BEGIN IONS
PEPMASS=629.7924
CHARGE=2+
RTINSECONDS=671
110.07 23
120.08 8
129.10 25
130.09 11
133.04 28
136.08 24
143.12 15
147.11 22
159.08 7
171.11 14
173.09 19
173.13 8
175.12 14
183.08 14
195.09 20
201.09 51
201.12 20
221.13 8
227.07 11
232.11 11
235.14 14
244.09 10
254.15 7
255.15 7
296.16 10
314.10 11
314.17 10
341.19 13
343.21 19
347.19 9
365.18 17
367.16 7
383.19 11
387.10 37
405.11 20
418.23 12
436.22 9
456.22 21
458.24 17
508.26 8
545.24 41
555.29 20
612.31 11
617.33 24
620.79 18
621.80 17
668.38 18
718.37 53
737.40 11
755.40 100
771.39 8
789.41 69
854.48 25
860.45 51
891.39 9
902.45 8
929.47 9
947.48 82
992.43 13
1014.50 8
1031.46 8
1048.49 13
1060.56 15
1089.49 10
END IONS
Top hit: EDC[Carbamidomethyl]VSLVDGHK
Match probability: 0.99
Lower-ranked matches: none
Molecular formula: C51H83N15O20S
Matched intensity: 32%
Bond coverage: 8 of 10
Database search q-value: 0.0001
Order not shown by the fragments: E1-D2, G9-H10
Interpreted peaks:
mz,ion
110.07,imm H
129.10,y1-H2O
130.09,y1-NH3
133.04,imm C(cam)
147.11,y1
227.07,b2-H2O
341.19,y3
387.10,b3-H2O
405.11,b3
456.22,y4
555.29,y5
620.79,p-H2O++
668.38,y6
737.40,y7-H2O
755.40,y7
854.48,y8
1014.50,y9

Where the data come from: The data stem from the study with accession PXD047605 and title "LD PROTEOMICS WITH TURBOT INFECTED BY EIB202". Derived from Scophthalmus maximus. Recorded for this sample: material: liver lipid droplets; time: 48 hours post-injection; treatment: PBS injection (control). The sample was digested using trypsin. How were the spectra acquired? On Q Exactive HF, using HCD.